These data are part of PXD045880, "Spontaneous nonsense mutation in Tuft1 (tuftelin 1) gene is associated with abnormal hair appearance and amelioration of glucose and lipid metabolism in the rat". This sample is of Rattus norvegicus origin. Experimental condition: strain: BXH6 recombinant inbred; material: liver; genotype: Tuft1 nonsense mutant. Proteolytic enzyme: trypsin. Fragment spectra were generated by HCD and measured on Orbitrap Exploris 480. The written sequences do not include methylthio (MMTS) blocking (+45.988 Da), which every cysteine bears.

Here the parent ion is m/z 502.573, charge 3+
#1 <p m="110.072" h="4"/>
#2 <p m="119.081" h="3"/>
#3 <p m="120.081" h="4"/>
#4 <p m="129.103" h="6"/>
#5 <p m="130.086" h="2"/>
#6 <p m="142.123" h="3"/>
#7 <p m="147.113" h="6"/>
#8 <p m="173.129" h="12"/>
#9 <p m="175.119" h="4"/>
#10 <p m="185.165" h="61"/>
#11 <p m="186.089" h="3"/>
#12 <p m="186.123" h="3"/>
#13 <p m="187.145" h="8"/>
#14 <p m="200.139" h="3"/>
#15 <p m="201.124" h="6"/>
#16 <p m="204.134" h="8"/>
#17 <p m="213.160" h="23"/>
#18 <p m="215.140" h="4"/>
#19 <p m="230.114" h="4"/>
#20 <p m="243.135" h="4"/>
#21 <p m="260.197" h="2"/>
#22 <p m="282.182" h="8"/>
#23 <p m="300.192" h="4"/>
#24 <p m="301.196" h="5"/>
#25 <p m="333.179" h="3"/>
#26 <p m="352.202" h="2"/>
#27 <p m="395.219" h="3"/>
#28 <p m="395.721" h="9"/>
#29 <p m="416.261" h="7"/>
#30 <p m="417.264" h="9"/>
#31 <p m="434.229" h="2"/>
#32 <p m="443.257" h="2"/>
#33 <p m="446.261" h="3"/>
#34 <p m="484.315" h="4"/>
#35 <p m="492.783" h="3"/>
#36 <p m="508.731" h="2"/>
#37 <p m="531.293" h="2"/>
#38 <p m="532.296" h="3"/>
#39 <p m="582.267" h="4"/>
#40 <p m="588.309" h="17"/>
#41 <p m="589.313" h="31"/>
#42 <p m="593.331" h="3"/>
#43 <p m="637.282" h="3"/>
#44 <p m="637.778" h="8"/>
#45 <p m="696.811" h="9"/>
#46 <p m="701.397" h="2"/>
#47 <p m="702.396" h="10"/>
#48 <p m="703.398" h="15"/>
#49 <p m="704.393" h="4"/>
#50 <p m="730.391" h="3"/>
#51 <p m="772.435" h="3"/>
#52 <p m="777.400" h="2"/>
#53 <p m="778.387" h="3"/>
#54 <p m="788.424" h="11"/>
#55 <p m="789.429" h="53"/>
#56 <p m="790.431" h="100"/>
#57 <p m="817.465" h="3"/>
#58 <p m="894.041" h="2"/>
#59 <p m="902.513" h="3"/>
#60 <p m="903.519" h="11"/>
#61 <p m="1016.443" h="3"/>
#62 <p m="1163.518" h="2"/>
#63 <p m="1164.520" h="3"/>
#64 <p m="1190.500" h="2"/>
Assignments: y1 +K (147.11); y2 +G (204.13); y3 +E (333.18); y4 +L (446.26); y5 +F (593.33); y6 +H (730.39); y7 2+ +H (434.23); y8 +C (1016.44); y8 2+ (508.73); y9 +F (1163.52); y9 2+ (582.27); y11 2+ +TQ (696.81); b2 +IT (215.14); y1-H2O (129.10); y1-NH3 (130.09); y2-H2O (186.12); y10-H2O 2+ (637.28); y10-NH3 2+ (637.78); a2 (187.15); H immonium (110.07); F immonium (120.08)
Candidate sequences:
* ITQFCHHFLEGK (0.90)
PTMs: only the fixed ones; Monoisotopic mass: 1504.6955 Da; Bonds covered: 11 of 11; From protein: Protein disulfide-isomerase (P4hb, P04785); Position in protein: 341-352